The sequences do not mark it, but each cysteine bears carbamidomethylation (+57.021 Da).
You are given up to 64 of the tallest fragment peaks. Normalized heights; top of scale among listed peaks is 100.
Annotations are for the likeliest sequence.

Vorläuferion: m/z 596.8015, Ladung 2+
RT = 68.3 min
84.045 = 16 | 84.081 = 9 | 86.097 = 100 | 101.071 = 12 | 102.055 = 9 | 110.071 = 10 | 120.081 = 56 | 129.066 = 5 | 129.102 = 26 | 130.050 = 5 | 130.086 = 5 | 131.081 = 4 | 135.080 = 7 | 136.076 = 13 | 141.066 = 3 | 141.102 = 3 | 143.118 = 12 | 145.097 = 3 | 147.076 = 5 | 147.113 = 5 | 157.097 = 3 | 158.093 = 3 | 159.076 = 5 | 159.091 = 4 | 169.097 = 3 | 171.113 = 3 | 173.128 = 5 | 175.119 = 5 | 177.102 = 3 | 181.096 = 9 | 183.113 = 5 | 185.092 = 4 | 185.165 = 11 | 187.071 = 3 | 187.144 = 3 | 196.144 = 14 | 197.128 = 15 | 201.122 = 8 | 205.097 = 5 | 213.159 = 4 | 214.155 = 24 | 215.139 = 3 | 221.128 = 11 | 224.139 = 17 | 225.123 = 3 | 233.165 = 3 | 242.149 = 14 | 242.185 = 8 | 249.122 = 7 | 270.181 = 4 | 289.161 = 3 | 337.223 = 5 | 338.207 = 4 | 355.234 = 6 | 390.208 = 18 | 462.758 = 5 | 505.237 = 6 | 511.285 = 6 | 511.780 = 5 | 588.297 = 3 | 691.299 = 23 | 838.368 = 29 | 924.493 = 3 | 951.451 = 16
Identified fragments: 175.12 -> y1+ | 289.16 -> y3+ | 390.21 -> y4+ | 505.24 -> y5+ | 691.30 -> y7+ | 838.37 -> y8+ | 951.45 -> y9+ | 242.15 -> b2+ | 355.23 -> b3+ | 158.09 -> y1-NH3+ | 224.14 -> b2-H2O+ | 225.12 -> b2-NH3+ | 337.22 -> b3-H2O+ | 338.21 -> b3-NH3+ | 101.07 -> a1+ | 214.16 -> a2+ | 131.08 -> int TG-CO | 141.07 -> int TG-H2O | 159.08 -> int TG | 177.10 -> int FG-CO | 187.07 -> int GE | 205.10 -> int FG | 84.05 -> immonium E-H2O | 86.10 -> immonium L/I | 102.06 -> immonium E | 120.08 -> immonium F
Likeliest peptide: QLIFGEDTGGR (secure, 99%)
Molecular formula: C51H81N15O18
Calculated monoisotopic mass: 1191.5884 Da
Precursor error: +0.0 ppm
Explained intensity: 61%
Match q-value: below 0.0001
Stretches of unproven order: Q1-L2, G5-E6

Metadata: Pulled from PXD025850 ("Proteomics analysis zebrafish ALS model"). Organism(s): Danio rerio. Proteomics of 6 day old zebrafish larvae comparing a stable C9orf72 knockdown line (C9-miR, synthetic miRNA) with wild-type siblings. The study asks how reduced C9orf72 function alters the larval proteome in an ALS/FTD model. The protease here was trypsin. Instrument used: Q Exactive.